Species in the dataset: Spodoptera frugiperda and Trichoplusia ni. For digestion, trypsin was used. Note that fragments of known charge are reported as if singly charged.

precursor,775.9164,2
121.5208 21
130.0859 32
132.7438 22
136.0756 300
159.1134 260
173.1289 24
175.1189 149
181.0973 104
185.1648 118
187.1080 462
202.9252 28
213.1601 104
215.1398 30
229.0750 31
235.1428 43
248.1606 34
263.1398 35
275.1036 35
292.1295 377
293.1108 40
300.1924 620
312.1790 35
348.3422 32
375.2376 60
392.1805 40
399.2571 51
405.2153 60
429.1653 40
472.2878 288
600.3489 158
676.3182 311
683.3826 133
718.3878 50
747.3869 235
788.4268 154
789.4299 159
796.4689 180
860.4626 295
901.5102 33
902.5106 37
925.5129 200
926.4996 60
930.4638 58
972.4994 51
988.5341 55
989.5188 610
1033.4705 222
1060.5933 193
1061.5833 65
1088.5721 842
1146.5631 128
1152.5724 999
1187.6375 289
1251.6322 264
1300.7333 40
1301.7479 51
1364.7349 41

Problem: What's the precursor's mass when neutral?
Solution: Neutral mass = 2 × (m/z − 1.00728) = 1549.818 Da.

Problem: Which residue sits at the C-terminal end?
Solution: Residue: arginine (R).

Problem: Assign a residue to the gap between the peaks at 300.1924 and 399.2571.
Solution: Gap of 99.0647 observed, consistent with residue mass 99.0684 for valine (V).

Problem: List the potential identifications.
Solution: SVIVYELM(+15.99)QPTVR (prob. 99%)

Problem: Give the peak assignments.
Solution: y_9 (1152.5724), y_9-CH4SO (1088.5721), b_3 (300.1924), y_8 (989.5188), b_2 (187.1080), imm. Y (136.0756), y_7 (860.4626), y_10-CH4SO (1187.6375), y_4 (472.2878), y_10 (1251.6322), a_2 (159.1134), y_6 (747.3869), y_8-CH4SO (925.5129), y_7-CH4SO (796.4689), y_5 (600.3489), y_1 (175.1189), y_6-CH4SO (683.3826), VI-CO internal (185.1648), VI internal (213.1601), y_3 (375.2376), y_11-CH4SO iso1 (1301.7479), y_8-NH3 (972.4994), b_4 (399.2571), VY-CO internal (235.1428), y_11 (1364.7349), y_11-CH4SO (1300.7333), VYE internal (392.1805), VY internal (263.1398)

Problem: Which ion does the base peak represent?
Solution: The m/z 1152.5724 peak is y_9, meaning the last 9 residues (YELMQPTVR), charge 1+.

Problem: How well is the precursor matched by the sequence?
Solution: Computed m/z 775.9160, giving +0.5 ppm error.